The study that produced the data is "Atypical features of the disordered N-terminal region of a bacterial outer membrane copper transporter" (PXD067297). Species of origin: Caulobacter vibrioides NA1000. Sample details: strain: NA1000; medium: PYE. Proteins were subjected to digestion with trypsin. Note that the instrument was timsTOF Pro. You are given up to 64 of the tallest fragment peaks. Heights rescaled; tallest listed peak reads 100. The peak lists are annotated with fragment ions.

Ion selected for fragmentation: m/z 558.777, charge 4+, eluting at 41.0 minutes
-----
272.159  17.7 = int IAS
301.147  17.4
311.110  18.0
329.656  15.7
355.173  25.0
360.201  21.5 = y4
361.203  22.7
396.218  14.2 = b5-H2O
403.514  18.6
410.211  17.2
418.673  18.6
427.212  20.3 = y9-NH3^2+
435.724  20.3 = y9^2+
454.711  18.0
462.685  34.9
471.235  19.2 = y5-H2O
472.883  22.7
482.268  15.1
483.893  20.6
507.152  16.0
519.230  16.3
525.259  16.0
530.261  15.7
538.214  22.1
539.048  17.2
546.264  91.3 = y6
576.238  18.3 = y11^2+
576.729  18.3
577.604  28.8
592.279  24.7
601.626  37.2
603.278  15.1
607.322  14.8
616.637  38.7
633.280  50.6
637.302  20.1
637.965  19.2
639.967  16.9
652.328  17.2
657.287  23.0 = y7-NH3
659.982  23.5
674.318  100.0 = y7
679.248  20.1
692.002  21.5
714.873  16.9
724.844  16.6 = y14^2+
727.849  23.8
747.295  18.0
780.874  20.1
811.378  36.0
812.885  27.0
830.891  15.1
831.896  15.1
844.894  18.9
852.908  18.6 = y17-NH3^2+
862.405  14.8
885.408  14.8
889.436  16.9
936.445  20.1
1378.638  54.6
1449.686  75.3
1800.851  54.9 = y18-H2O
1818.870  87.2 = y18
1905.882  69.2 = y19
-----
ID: AAIASPTTAAIIVEPVQGEGGAR with an iron(III) ion in place of three protons (+52.911 Da) (unlocalised)
Confidence: 40%
Alternatives: n/a
Neutral mass: 2231.079 Da